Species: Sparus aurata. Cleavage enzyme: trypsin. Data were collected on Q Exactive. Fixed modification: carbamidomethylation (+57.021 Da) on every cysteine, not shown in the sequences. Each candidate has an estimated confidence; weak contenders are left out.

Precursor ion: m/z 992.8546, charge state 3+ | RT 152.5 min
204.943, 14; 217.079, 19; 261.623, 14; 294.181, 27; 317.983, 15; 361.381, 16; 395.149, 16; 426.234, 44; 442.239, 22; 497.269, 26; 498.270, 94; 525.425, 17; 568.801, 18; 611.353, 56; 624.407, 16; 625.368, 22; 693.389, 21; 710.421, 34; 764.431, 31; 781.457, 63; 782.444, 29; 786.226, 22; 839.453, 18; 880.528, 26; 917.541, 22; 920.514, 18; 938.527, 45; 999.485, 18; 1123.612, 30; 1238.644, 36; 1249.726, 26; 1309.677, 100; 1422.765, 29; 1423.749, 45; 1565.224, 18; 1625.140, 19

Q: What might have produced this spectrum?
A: TGPAVATLAGVSEAESLIADNEVAVIGFFK - 0.99

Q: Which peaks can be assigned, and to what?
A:
217.08 internal SE
294.18 y2
426.23 b5
497.27 b6
498.27 y4
611.35 y5
693.39 b8-H2O
710.42 y6
764.43 b9-H2O
781.46 y7
782.44 b9
839.45 b10
880.53 y8
920.51 b11-H2O
938.53 b11
1123.61 y10
1238.64 y11
1309.68 y12
1422.77 y13

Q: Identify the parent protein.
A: Protein disulfide-isomerase (P4HB, A0A671TNP4), residues 131 to 160.

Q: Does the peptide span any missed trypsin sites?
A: It has none.

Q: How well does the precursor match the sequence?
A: The deviation from the calculated m/z of 992.8570 is -2.4 ppm.

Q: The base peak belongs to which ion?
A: Ion: y12. m/z: 1309.677. Corresponds to the last 12 residues (ADNEVAVIGFFK), charge 1+.